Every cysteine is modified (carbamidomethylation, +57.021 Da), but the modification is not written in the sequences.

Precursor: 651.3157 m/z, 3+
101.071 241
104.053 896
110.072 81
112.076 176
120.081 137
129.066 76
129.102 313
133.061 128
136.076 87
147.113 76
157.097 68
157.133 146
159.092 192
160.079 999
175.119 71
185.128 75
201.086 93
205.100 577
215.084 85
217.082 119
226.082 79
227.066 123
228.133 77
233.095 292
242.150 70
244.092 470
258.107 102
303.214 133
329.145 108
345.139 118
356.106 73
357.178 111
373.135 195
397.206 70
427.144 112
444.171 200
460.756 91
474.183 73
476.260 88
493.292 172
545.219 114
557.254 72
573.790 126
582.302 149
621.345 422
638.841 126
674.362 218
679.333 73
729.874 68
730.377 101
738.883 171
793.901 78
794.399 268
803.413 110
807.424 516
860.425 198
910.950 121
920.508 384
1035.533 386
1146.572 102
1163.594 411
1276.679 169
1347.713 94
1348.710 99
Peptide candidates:
1) MTDQEAIQDLWQW(kyn)RK	highly likely
Mods: oxidation to kynurenine on W13 | Monoisotopic mass: 1950.9258 Da | Error: -0.3 ppm | Explained intensity: 77% | Bond coverage: 13 of 14 | Observed mass: 1950.925 Da | Order taken from the database: D3-Q4
Interpreted peaks:
101.071  imm Q
104.053  imm M
129.102  y1-18
147.113  y1
157.133  internal AI-28
159.092  imm W
185.128  internal AI
201.086  internal EA
205.100  a2
215.084  b2-18
217.082  internal TD
233.095  b2
242.150  internal IQ
244.092  internal DQ
258.107  internal QE
303.214  y2
329.145  internal QEA
345.139  internal TDQ
357.178  internal IQD
373.135  internal DQE
444.171  internal DQEA
460.756  y6^2
474.183  internal TDQE
476.260  y3-17
493.292  y3
573.790  y8-17^2
582.302  y8^2
621.345  y4
638.841  y9^2
674.362  y10^2
729.874  y11-18^2
730.377  y11-18^2 isotope
738.883  y11^2
793.901  y12-18^2
794.399  y12-17^2
807.424  y5
860.425  y13^2
910.950  y14^2
920.508  y6
1035.533  y7
1146.572  y8-17
1163.594  y8
1276.679  y9
1347.713  y10
1348.710  y10 isotope

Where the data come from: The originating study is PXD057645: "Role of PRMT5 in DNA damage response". This one is from Homo sapiens. Digested with trypsin. These are HCD spectra acquired on Orbitrap Exploris 240.